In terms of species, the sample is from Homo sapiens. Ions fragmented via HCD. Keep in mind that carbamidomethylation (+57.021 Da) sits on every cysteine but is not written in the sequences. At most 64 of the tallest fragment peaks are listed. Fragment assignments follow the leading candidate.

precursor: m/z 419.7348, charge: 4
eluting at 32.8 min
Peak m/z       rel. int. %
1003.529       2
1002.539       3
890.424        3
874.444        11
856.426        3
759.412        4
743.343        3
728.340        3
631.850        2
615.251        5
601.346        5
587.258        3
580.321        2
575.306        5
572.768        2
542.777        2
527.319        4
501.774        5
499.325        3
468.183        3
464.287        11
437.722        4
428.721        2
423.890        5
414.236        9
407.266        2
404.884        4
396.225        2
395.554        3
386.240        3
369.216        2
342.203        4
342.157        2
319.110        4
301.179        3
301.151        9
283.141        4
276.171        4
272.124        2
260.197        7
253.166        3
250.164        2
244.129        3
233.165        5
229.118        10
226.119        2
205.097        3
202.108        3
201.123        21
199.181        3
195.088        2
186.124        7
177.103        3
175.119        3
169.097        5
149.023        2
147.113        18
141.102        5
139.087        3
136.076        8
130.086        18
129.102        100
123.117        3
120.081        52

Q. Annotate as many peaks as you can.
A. 120.081 -> imm F, 129.102 -> y1-H2O, 130.086 -> y1-NH3, 147.113 -> y1, 169.097 -> b2-NH3, 177.103 -> GF-CO internal, 186.124 -> b2, 195.088 -> HG internal, 201.123 -> y5^3, 205.097 -> GF internal, 229.118 -> DL internal, 244.129 -> KD internal, 260.197 -> y2, 276.171 -> FK internal, 283.141 -> b3-H2O, 301.151 -> b3, 301.179 -> y5^2, 342.157 -> HGF internal, 342.203 -> DLL internal, 386.240 -> a4, 396.225 -> b4-H2O, 404.884 -> b11^3, 407.266 -> y3, 414.236 -> b4, 423.890 -> b12^3, 428.721 -> y8-H2O^2, 437.722 -> y8^2, 464.287 -> y4, 499.325 -> a5, 501.774 -> y9^2, 527.319 -> b5, 575.306 -> y10^2, 601.346 -> y5, 631.850 -> y11^2, 759.412 -> y7, 856.426 -> y8-H2O, 874.444 -> y8, 1002.539 -> y9

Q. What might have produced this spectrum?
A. {"GKDLLFKDSAHGFLK": "99%"}